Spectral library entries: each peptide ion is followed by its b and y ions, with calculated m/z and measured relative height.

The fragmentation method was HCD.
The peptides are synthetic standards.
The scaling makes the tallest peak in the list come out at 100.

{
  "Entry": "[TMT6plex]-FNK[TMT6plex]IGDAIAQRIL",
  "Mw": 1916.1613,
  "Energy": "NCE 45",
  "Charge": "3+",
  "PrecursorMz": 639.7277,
  "x": [132.102, 245.186, 377.239, 401.287, 424.773, 481.315, 491.282, 509.826, 529.346, 567.340, 600.383, 602.858, 659.400, 694.919, 713.467, 758.948, 770.972, 784.504, 899.531, 956.552, 1069.636, 1133.672, 1204.709],
  "I": [3, 3, 14, 5, 15, 5, 10, 3, 6, 100, 9, 45, 18, 6, 3, 6, 2, 43, 3, 12, 5, 4, 2],
  "ion": ["y(1)", "y(2)", "b(1)", "y(3)", "b(3)++", "b(4)++", "b(2)", "b(5)++", "y(4)", "b(6)++", "y(5)", "b(7)++", "b(8)++", "b(9)++", "y(6)", "b(10)++", "y(12)++", "y(7)", "y(8)", "y(9)", "y(10)", "b(6)", "b(7)"]
}

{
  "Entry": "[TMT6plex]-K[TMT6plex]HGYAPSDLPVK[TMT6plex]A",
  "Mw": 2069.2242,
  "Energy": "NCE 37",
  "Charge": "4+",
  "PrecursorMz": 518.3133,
  "x": [315.529, 322.221, 339.208, 362.747, 391.258, 438.912, 447.313, 472.790, 508.308, 546.381, 556.834, 587.428, 600.351, 643.434, 657.864, 714.406, 944.572, 1015.609],
  "I": [1, 13, 2, 4, 9, 2, 42, 24, 42, 19, 1, 3, 4, 32, 100, 6, 1, 2],
  "ion": ["b(4)+++", "y(4)++", "b(5)+++", "b(2)++", "b(3)++", "b(8)+++", "y(2)", "b(4)++", "b(5)++", "y(3)", "b(6)++", "b(1)", "b(7)++", "y(4)", "b(8)++", "b(9)++", "b(4)", "b(5)"]
}

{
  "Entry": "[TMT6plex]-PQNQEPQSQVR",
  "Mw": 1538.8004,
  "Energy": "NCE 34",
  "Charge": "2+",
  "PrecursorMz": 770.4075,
  "x": [175.119, 274.187, 455.282, 489.278, 569.324, 697.383, 714.389, 826.426, 843.432, 971.490, 1051.537, 1085.533, 1213.592, 1266.628, 1365.696],
  "I": [38, 5, 14, 7, 11, 28, 75, 100, 15, 9, 10, 10, 5, 7, 8],
  "ion": ["y(1)", "y(2)", "b(2)", "y(4)", "b(3)", "b(4)", "y(6)", "b(5)", "y(7)", "y(8)", "b(7)", "y(9)", "y(10)", "b(9)", "b(10)"]
}

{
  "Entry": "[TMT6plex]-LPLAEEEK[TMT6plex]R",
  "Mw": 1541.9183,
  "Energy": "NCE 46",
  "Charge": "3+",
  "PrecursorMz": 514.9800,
  "x": [175.119, 266.692, 331.213, 343.254, 395.735, 440.307, 495.775, 532.377, 552.317, 553.391, 600.843, 624.428, 661.419, 753.471, 790.462, 882.513, 919.505, 990.542, 1011.556, 1103.626, 1200.679],
  "I": [49, 30, 7, 100, 10, 13, 5, 10, 7, 32, 49, 17, 4, 8, 5, 4, 4, 14, 3, 8, 8],
  "ion": ["y(1)", "y(2)++", "y(3)++", "b(1)", "y(4)++", "b(2)", "y(6)++", "y(2)", "y(7)++", "b(3)", "y(8)++", "b(4)", "y(3)", "b(5)", "y(4)", "b(6)", "y(5)", "y(6)", "b(7)", "y(7)", "y(8)"]
}

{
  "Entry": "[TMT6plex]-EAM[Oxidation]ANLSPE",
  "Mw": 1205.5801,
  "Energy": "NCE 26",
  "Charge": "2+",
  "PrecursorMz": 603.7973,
  "x": [245.113, 332.145, 577.285, 648.322, 762.365, 875.449, 962.481],
  "I": [100, 10, 3, 2, 11, 14, 77],
  "ion": ["y(2)", "y(3)", "b(3)", "b(4)", "b(5)", "b(6)", "b(7)"]
}

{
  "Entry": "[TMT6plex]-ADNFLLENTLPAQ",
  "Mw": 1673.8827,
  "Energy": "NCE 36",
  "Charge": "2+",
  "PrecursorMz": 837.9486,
  "x": [147.076, 218.114, 301.207, 315.166, 416.234, 428.250, 530.277, 677.346, 790.430, 903.514, 1032.556, 1146.599, 1247.647, 1360.731],
  "I": [7, 11, 4, 68, 18, 3, 18, 65, 100, 60, 40, 22, 16, 4],
  "ion": ["y(1)", "y(2)", "b(1)", "y(3)", "b(2)", "y(4)", "b(3)", "b(4)", "b(5)", "b(6)", "b(7)", "b(8)", "b(9)", "b(10)"]
}

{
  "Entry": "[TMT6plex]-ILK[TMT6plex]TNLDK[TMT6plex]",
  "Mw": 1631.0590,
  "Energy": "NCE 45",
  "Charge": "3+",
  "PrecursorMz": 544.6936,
  "x": [343.254, 376.276, 407.302, 456.338, 457.826, 491.303, 514.847, 571.389, 588.871, 604.387, 628.903, 645.413, 718.430, 819.477, 1028.687, 1256.798],
  "I": [66, 100, 7, 29, 4, 24, 13, 3, 8, 13, 12, 13, 19, 29, 4, 2],
  "ion": ["b(1)", "y(1)", "b(3)++", "b(2)", "b(4)++", "y(2)", "b(5)++", "b(6)++", "y(6)++", "y(3)", "b(7)++", "y(7)++", "y(4)", "y(5)", "b(5)", "b(7)"]
}

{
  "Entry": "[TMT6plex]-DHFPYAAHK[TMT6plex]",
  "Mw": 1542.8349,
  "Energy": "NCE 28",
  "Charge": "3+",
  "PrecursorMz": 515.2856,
  "x": [257.171, 292.690, 315.166, 328.208, 345.197, 363.692, 376.276, 409.740, 445.224, 458.266, 480.742, 482.256, 513.335, 516.261, 531.800, 584.372, 584.790, 600.330, 629.324, 655.409, 818.472, 889.441, 915.525, 960.478, 1031.515],
  "I": [91, 42, 29, 33, 15, 28, 67, 6, 53, 84, 73, 49, 100, 31, 11, 53, 13, 6, 97, 42, 12, 10, 12, 17, 21],
  "ion": ["y(2)++", "y(3)++", "b(3)++", "y(4)++", "b(1)", "b(4)++", "y(1)", "y(5)++", "b(5)++", "y(6)++", "b(6)++", "b(2)", "y(2)", "b(7)++", "y(7)++", "y(3)", "b(8)++", "y(8)++", "b(3)", "y(4)", "y(5)", "b(5)", "y(6)", "b(6)", "b(7)"]
}

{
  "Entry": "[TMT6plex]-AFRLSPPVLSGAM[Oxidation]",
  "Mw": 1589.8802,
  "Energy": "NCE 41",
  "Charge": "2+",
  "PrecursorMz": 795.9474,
  "x": [166.053, 237.090, 294.112, 301.207, 381.144, 448.276, 451.276, 494.228, 499.803, 549.337, 604.377, 605.879, 649.395, 677.906, 713.424, 717.461, 804.493, 998.598, 1097.667, 1210.751, 1354.804],
  "I": [100, 32, 9, 12, 8, 9, 16, 2, 91, 69, 15, 44, 31, 35, 8, 4, 17, 3, 18, 5, 3],
  "ion": ["y(1)", "y(2)", "y(3)", "b(1)", "y(4)", "b(2)", "b(6)++", "y(5)", "b(7)++", "b(8)++", "b(3)", "b(9)++", "b(10)++", "b(11)++", "b(12)++", "b(4)", "b(5)", "b(7)", "b(8)", "b(9)", "b(11)"]
}

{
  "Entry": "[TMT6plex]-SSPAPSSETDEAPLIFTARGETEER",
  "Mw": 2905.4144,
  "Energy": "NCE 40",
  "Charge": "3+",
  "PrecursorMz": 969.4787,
  "x": [175.119, 304.162, 317.202, 404.234, 433.204, 474.231, 501.287, 534.252, 572.324, 663.294, 669.377, 720.316, 756.409, 759.899, 795.418, 843.441, 859.939, 917.453, 947.454, 967.976, 972.484, 1073.531, 1076.014, 1119.530, 1168.056, 1188.558, 1195.570, 1203.575, 1252.101, 1308.654, 1317.601, 1366.659, 1388.638, 1518.791],
  "I": [56, 51, 40, 47, 3, 4, 4, 17, 100, 3, 2, 20, 13, 18, 24, 10, 47, 5, 3, 8, 14, 4, 5, 6, 19, 22, 5, 4, 13, 4, 13, 4, 11, 4],
  "ion": ["y(1)", "y(2)", "b(1)", "b(2)", "y(3)", "y(8)++", "b(3)", "y(4)", "b(4)", "y(5)", "b(5)", "y(6)", "b(6)", "y(13)++", "y(14)++", "b(7)", "y(15)++", "y(16)++", "y(8)", "y(17)++", "b(8)", "b(9)", "y(19)++", "y(20)++", "y(21)++", "b(10)", "y(10)", "y(22)++", "y(23)++", "y(11)", "b(11)", "b(24)++", "b(12)", "y(13)"]
}